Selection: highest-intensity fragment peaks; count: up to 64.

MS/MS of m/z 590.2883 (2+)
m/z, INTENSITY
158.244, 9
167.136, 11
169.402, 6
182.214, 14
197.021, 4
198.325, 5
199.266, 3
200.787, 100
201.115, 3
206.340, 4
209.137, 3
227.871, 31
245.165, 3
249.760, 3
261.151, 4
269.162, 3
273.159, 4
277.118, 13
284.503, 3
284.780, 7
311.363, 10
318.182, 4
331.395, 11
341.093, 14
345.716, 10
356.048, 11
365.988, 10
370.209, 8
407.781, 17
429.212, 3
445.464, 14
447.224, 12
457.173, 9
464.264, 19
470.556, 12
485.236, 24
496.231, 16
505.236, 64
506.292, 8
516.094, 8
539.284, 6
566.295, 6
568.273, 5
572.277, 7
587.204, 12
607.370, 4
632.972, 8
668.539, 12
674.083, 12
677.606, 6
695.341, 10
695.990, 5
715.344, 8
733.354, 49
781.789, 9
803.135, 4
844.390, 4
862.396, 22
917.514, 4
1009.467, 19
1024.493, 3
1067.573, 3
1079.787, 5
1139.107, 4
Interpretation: GIFEFTDTIH, firm, 99%
Chemical formula: C55H78N12O17
Monoisotopic mass: 1178.5608 Da
Precursor error: +1.1 ppm
Bonds covered: 7 of 9
Specificity: one end was not made by the enzyme
Residues the ladder does not order: G1-I2, F5-T6
Interpreted peaks:
269.162 → y2
318.182 → b3
370.209 → y3
429.212 → b4-H2O
447.224 → b4
485.236 → y4
496.231 → y8-H2O^2
505.236 → y8^2
568.273 → y5-H2O
695.341 → b6
715.344 → y6-H2O
733.354 → y6
844.390 → y7-H2O
862.396 → y7
1009.467 → y8
1024.493 → b9

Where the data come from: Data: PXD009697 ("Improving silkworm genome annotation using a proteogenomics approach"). The biological source of the sample is Bombyx mori. Peptides were generated by digestion with trypsin. Run on LTQ Orbitrap.